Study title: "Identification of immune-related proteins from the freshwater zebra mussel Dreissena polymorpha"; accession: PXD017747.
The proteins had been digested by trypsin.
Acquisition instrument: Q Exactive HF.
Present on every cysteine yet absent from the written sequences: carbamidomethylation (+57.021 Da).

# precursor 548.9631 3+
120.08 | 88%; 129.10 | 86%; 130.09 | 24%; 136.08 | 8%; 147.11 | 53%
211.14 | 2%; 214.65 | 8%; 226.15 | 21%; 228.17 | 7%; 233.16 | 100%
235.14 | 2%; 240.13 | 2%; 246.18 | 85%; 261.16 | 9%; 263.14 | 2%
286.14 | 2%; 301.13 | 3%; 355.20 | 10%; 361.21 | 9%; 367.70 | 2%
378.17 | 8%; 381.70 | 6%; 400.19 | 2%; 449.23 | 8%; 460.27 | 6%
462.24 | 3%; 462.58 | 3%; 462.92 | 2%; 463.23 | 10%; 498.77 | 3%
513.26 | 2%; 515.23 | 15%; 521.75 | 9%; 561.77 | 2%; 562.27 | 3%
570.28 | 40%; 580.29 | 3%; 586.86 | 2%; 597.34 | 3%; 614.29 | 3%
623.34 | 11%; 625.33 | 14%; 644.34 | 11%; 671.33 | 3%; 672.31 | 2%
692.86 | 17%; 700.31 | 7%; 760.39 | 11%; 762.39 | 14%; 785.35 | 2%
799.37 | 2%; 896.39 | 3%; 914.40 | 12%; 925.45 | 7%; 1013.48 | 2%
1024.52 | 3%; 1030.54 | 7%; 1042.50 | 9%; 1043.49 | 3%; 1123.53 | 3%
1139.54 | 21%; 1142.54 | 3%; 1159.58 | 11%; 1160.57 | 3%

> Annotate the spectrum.
- 147.11: y1
- 246.18: y2
- 361.21: y3
- 460.27: y4
- 623.34: y5
- 760.39: y6
- 1030.54: y9
- 1159.58: y10
- 580.29: y10^2
- 644.34: y11^2
- 692.86: y12^2
- 462.24: y12^3
- 261.16: b2
- 129.10: y1-18
- 130.09: y1-17
- 228.17: y2-18
- 1142.54: y10-17
- 235.14: b4-17^2
- 597.34: b5-18
- 233.16: a2
- 211.14: internal IP
- 226.15: internal PK
- 263.14: internal YV
- 301.13: internal HY
- 355.20: internal PKE
- 378.17: internal YVD
- 515.23: internal HYVD
- 625.33: internal PKENGV
- 120.08: immonium F
- 136.08: immonium Y
- 462.58: y12^3 isotope

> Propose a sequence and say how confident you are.
FIPKENGVHYVDVK [confident]